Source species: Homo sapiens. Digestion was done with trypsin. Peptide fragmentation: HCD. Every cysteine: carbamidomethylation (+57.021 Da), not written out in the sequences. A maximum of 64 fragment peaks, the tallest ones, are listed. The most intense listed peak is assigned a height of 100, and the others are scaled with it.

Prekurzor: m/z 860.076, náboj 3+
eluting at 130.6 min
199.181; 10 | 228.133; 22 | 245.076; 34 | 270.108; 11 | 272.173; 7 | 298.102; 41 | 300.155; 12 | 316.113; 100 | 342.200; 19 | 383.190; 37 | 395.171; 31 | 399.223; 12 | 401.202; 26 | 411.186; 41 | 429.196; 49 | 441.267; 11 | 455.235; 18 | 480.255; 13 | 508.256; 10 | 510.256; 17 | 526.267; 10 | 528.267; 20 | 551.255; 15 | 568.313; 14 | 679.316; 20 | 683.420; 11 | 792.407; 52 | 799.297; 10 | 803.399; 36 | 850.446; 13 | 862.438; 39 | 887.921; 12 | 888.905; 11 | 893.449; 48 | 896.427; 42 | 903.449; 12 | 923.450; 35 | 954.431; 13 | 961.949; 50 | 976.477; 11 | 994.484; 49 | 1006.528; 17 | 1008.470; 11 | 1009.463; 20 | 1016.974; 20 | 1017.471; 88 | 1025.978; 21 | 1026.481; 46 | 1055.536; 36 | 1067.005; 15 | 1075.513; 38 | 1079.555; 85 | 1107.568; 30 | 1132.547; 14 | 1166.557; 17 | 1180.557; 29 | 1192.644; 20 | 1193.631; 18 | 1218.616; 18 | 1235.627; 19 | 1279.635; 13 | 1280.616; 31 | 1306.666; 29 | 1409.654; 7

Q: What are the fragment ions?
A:
ion	m/z
internal-VQ	228.133
b2	245.076
b3-H2O	298.102
internal-N(+0.98)AL	300.155
b3	316.113
internal-N(+0.98)ALV	399.223
a4	401.202
b4-H2O	411.186
b4	429.196
y4	455.235
b5-H2O	510.256
b5	528.267
y5	568.313
y7	792.407
y15++	803.399
y17-NH3++	887.921
y17++	896.427
y8	923.450
y18++	961.949
y9-H2O	976.477
y9	994.484
y19-H2O++	1016.974
y19-NH3++	1017.471
y19++	1025.978
y19++ 13C	1026.481
y20-NH3++	1067.005
y20++	1075.513
y10	1107.568
y11	1235.627
y12	1306.666

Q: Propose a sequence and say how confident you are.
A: EN(+0.98)ALVQMADGNQAQLAMSHLNGHK
Chance of being right: 0.99

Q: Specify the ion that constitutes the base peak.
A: m/z 316.113 corresponds to b3, i.e. the first 3 residues (ENA), charge 1+.

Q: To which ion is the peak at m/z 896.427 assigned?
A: m/z 896.427 corresponds to y17++, i.e. the last 17 residues (ADGNQAQLAMSHLNGHK), charge 2+.

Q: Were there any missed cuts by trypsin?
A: No missed sites.

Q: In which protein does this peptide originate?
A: Polypyrimidine tract-binding protein 1 (PTBP1, P26599), residues 401 to 424.